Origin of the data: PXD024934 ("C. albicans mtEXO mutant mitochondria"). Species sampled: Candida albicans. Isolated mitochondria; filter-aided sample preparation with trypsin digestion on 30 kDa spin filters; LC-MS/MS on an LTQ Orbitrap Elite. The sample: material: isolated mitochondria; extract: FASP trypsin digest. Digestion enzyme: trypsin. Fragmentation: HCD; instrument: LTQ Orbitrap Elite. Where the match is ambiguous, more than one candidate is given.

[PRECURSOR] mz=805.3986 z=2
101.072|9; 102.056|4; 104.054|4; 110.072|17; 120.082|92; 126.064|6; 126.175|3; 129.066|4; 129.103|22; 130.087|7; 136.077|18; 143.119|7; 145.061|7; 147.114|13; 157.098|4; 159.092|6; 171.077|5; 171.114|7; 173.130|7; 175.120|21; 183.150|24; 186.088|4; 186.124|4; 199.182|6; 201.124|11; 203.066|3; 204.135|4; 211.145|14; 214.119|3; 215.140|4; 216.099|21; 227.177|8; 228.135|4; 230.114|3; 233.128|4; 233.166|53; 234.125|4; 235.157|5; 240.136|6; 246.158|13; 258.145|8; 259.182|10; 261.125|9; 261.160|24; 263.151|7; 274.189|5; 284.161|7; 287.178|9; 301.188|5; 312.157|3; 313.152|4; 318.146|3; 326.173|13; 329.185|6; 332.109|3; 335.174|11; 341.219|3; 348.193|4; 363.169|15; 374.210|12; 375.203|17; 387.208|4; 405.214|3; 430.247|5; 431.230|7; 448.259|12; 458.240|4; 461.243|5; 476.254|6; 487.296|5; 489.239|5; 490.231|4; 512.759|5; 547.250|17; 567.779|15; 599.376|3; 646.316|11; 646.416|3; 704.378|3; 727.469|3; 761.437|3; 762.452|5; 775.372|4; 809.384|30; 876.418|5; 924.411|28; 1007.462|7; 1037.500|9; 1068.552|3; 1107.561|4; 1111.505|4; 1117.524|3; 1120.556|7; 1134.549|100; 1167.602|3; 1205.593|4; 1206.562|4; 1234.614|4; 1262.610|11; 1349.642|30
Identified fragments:
175.120  y_1
246.158  y_2
375.203  y_3
490.231  y_4
547.250  y_5
646.316  y_6
809.384  y_7
924.411  y_8
1037.500  y_9
1134.549  y_10
567.779  y_10++
1205.593  y_11
1262.610  y_12
1349.642  y_13
261.160  b_2
348.193  b_3
405.214  b_4
476.254  b_5
1117.524  y_10-NH3
387.208  b_4-H2O
458.240  b_5-H2O
233.166  a_2
448.259  a_5
101.072  int GA-CO
129.066  int GA
129.103  int VG-CO
145.061  int SG
157.098  int VG
173.130  int LS-CO
183.150  int PI-CO
201.124  int LS
211.145  int PI
216.099  int SGA
240.136  int LSG-H2O
258.145  int LSG
313.152  int SGAP
326.173  int PID
329.185  int LSGA
489.239  int PIDY
102.056  immonium E
120.082  immonium F
136.077  immonium Y
Proposed peptide: FLSGAPIDYVGDEAR (prob. 0.99)
Monoisotopic mass: 1608.7784 Da
Explained intensity: 69%
Bond coverage: 13 of 14
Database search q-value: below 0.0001
From protein: Nuclear cap-binding protein complex subunit 1 (GCR3, A0A1D8PEB4)
Residues: 701-715
Species: Candida albicans
Neutral mass: 1608.783 Da
Residues whose order the peaks leave open: F1-L2